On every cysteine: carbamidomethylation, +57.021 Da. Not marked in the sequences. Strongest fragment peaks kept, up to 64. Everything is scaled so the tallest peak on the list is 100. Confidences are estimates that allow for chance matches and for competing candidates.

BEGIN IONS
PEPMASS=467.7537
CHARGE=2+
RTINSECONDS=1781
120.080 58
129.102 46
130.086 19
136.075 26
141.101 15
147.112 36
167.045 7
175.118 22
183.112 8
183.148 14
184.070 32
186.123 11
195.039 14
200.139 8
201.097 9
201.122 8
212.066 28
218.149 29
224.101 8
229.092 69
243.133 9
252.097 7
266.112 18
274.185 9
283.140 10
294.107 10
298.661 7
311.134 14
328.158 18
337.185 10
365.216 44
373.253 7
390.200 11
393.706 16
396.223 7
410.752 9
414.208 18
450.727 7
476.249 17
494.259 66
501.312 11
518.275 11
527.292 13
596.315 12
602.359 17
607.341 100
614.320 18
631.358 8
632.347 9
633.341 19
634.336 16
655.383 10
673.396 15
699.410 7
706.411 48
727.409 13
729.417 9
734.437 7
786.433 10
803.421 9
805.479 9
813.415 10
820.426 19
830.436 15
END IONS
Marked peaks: 120.080 Imm-F, 129.102 y1-H2O, 130.086 y1-NH3, 147.112 y1, 200.139 y2-H2O, 201.097 a2, 201.122 y2-NH3, 212.066 b2-NH3, 218.149 y2, 229.092 b2, 243.133 internal IE, 311.134 b3-NH3, 328.158 b3, 365.216 y3, 390.200 internal IEF, 476.249 y4-H2O, 494.259 y4, 607.341 y5, 706.411 y6, 803.421 y7-NH3
Proposed peptide: NNVIEFAK, probability 0.99
Elemental formula: C42H67N11O13
Error: +0.9 ppm
Cleavages seen: 6 of 7
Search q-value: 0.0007
Precursor neutral mass: 933.493 Da
Residues the ladder does not order: none

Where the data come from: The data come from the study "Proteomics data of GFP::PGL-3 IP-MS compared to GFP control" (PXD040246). The sample was obtained from Caenorhabditis elegans. Immunoprecipitation-mass spectrometry was used to identify protein components of PGL granules in heat-stressed Caenorhabditis elegans embryos. GFP::PGL-3 was pulled down with GFP-Trap beads from extracts of embryos grown at 26 °C and compared with a GFP-only control pull-down. Experimental condition: material: embryos; treatment: heat stress (26 °C); extract: GFP-Trap immunoprecipitation. Digestion: trypsin. Instrument = Orbitrap Exploris 480; fragmentation = HCD.